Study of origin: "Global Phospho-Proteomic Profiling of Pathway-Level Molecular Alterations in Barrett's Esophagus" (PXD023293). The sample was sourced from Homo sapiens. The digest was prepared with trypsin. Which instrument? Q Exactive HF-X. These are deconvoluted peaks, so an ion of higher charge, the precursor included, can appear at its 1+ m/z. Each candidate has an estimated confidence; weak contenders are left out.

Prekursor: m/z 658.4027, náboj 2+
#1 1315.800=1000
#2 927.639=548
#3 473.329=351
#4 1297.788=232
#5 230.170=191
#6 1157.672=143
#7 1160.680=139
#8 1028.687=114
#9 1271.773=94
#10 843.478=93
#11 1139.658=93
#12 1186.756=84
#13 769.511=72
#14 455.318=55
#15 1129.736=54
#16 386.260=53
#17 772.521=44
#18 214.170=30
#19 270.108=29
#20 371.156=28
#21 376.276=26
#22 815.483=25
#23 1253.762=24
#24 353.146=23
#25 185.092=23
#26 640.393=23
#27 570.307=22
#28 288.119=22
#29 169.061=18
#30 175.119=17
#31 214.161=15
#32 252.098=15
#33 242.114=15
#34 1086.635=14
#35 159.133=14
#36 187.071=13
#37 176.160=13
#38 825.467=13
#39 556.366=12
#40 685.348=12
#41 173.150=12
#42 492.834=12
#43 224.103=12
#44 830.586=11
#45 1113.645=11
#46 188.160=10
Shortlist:
1. EGTTPK(tmt)PK(tmt) | 99%
Species: Homo sapiens | Neutral mass: 1314.791 Da
Fragment annotation:
#1 1315.800=1000 (precursor)
#2 927.639=548 (y4)
#3 473.329=351 (y2)
#4 1297.788=232 (unassigned)
#5 230.170=191 (cleaved tag)
#6 1157.672=143 (unassigned)
#7 1160.680=139 (unassigned)
#8 1028.687=114 (y5)
#9 1271.773=94 (unassigned)
#10 843.478=93 (b6)
#11 1139.658=93 (unassigned)
#12 1186.756=84 (y7)
#13 769.511=72 (unassigned)
#14 455.318=55 (y2-H2O)
#15 1129.736=54 (y6)
#16 386.260=53 (unassigned)
#17 772.521=44 (unassigned)
#18 214.170=30 (unassigned)
#19 270.108=29 (b3-H2O)
#20 371.156=28 (b4-H2O)
#21 376.276=26 (y1)
#22 815.483=25 (a6)
#23 1253.762=24 (unassigned)
#24 353.146=23 (unassigned)
#25 185.092=23 (unassigned)
#26 640.393=23 (unassigned)
#27 570.307=22 (unassigned)
#28 288.119=22 (b3)
#29 169.061=18 (b2-H2O)
#30 175.119=17 (unassigned)
#31 214.161=15 (unassigned)
#32 252.098=15 (unassigned)
#33 242.114=15 (unassigned)
#34 1086.635=14 (unassigned)
#35 159.133=14 (unassigned)
#36 187.071=13 (b2)
#37 176.160=13 (unassigned)
#38 825.467=13 (b6-H2O)
#39 556.366=12 (y6-H2O++)
#40 685.348=12 (unassigned)
#41 173.150=12 (unassigned)
#42 492.834=12 (unassigned)
#43 224.103=12 (unassigned)
#44 830.586=11 (y3)
#45 1113.645=11 (unassigned)
#46 188.160=10 (unassigned)